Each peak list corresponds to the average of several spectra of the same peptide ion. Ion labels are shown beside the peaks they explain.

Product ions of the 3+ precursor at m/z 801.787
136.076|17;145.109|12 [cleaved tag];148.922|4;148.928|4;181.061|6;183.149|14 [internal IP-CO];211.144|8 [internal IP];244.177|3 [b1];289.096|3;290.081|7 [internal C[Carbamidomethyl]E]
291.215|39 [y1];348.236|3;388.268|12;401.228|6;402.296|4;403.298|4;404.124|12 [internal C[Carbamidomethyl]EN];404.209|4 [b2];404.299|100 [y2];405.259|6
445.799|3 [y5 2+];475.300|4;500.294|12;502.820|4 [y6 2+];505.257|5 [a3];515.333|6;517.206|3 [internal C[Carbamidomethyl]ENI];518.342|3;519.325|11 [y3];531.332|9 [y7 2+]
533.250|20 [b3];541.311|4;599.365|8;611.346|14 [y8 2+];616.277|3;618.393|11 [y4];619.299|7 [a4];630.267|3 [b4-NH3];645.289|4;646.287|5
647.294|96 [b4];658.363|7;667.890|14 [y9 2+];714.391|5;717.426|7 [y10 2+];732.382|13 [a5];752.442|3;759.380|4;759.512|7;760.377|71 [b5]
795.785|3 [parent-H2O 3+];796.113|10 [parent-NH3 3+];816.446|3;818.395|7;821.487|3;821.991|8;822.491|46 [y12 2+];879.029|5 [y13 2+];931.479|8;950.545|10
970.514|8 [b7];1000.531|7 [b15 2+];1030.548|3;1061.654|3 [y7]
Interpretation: [iTRAQ4plex]-VC[Carbamidomethyl]ENIPIVLC[Carbamidomethyl]GNK[iTRAQ4plex]VDIK[iTRAQ4plex]
Est. probability: 99%
Modifications: an iTRAQ 4-plex tag on the N-terminus, carbamidomethylation on C2, carbamidomethylation on C10, an iTRAQ 4-plex tag on K13 and an iTRAQ 4-plex tag on K17
Theoretical neutral mass: 2402.3391 Da
Bonds covered: 15 of 16
Order not shown by the fragments: P6-I7

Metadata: This one is from Plasmodium falciparum. Fragmentation was carried out by HCD.